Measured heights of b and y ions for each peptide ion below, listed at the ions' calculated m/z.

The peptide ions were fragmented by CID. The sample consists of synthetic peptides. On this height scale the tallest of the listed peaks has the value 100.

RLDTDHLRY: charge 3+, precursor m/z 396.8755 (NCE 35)
135.5999 5 b2++
182.0812 4 y1
270.1924 4 b2
294.6663 79 y4++
338.1823 15 y2
352.1797 8 y5++
369.6801 26 b6++
385.2194 100 b3
402.7036 11 y6++
426.2221 3 b7++
451.2664 52 y3
460.2170 2 y7++
486.2671 7 b4
504.2727 6 b8++
516.7591 2 y8++
588.3253 16 y4
601.2940 41 b5
703.3522 1 y5
738.3529 1 b6

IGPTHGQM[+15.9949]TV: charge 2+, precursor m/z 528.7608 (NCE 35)
171.1128 4 b2
219.1339 15 y2
268.1656 2 b3
344.6578 2 y6++
346.1797 2 b7++
366.1693 10 y3
369.2133 8 b4
395.1816 4 y7++
419.6974 17 b8++
443.7080 100 y8++
470.2213 85 b9++
472.2187 33 y9++
494.2279 10 y4
506.2722 65 b5
551.2494 10 y5
563.2936 6 b6
688.3083 21 y6
691.3522 38 b7
789.3560 4 y7
838.3876 37 b8
886.4088 10 y8
939.4353 4 b9
943.4302 15 y9

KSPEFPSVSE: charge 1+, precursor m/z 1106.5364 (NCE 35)
442.2296 2 b4
518.2457 43 y5
589.2980 26 b5
665.3141 42 y6
686.3508 3 b6
773.3828 6 b7
872.4512 70 b8
891.4094 100 y8
959.4833 31 b9
978.4415 35 y9

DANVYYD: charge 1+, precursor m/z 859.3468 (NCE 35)
301.1143 5 b3
400.1827 26 b4
460.1714 3 y3
559.2399 2 y4
563.2460 61 b5
673.2828 4 y5
726.3093 100 b6
744.3199 7 y6

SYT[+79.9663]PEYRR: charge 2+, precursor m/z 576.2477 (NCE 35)
175.1190 3 y1
251.1026 6 b2
312.1666 2 y4++
331.2201 3 y2
360.6930 100 y5++
432.1166 16 b3
451.2000 8 y6++
489.1919 4 b7++
494.2834 13 y3
529.1694 1 b4
532.7317 3 y7++
658.2120 4 b5
720.3787 30 y5
821.2753 1 b6
901.3928 1 y6
977.3765 3 b7

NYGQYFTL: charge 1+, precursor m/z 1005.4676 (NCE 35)
335.1350 3 b3
380.2180 2 y3
463.1936 20 b4
543.2813 8 y4
626.2569 69 b5
671.3399 8 y5
728.3614 39 y6
773.3253 100 b6
874.3730 69 b7
891.4247 16 y7

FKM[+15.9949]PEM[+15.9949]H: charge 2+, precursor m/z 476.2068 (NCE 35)
156.0768 13 y1
276.1707 81 b2
303.1122 14 y2
338.6251 2 y5++
398.6721 4 b6++
402.6726 23 y6++
423.2061 45 b3
432.1548 6 y3
529.2075 91 y4
649.3014 14 b5
676.2429 100 y5
796.3368 17 b6
804.3379 1 y6

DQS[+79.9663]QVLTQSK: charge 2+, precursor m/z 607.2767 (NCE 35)
234.1448 16 y2
244.0928 18 b2
362.2034 21 y3
411.0912 5 b3
463.2511 100 y4
539.1497 7 b4
549.7632 33 y9++
576.3351 81 y5
638.2181 31 b5
675.4036 27 y6
751.3022 13 b6
803.4622 14 y7
852.3499 7 b7
970.4605 30 y8
980.4084 8 b8
1067.4406 2 b9

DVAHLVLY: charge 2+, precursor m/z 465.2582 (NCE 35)
182.0812 47 y1
215.1026 2 b2
295.1652 47 y2
374.7213 11 b7++
536.2827 2 b5
635.3511 56 b6
715.4138 7 y6
748.4352 100 b7